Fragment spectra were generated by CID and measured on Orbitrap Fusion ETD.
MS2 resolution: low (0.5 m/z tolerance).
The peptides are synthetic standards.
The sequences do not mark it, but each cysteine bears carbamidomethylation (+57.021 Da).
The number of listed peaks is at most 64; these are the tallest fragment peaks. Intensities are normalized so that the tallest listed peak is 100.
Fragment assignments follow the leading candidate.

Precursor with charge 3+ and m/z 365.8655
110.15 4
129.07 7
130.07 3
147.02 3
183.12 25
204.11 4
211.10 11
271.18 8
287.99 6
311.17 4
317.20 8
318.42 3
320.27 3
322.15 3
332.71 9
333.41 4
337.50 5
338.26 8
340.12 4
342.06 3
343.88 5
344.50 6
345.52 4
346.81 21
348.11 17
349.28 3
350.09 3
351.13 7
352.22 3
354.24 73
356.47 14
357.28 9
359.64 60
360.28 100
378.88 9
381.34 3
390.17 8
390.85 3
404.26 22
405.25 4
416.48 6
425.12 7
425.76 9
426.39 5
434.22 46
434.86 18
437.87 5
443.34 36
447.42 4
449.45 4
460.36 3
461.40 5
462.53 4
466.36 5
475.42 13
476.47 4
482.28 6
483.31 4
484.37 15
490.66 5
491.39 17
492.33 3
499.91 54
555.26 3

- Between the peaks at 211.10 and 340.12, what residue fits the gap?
  The residue matching the gap of 129.02 is glutamate (E), residue mass 129.04.

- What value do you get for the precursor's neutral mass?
  Applying (m/z − 1.00728) × 3 yields 1094.575 Da.

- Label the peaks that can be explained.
  * 110.15 = H immonium
* 147.02 = y1
* 183.12 = a2
* 204.11 = y2
* 211.10 = b2
* 317.20 = y3
* 340.12 = b3
* 346.81 = b6++
* 360.28 = precursor-H2O+++
* 378.88 = y7++
* 404.26 = y4
* 405.25 = y4 isotope
* 443.34 = y8++
* 475.42 = b9++
* 499.91 = y9++
* 555.26 = b5

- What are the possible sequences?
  {"PLETNHSLGK": 0.99}

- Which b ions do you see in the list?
  b2, b3, b5, b6 and b9.

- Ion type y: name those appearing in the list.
  y1, y2, y3, y4, y7, y8 and y9.

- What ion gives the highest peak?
  m/z 360.28, ion precursor-H2O+++, the whole peptide after loss of water.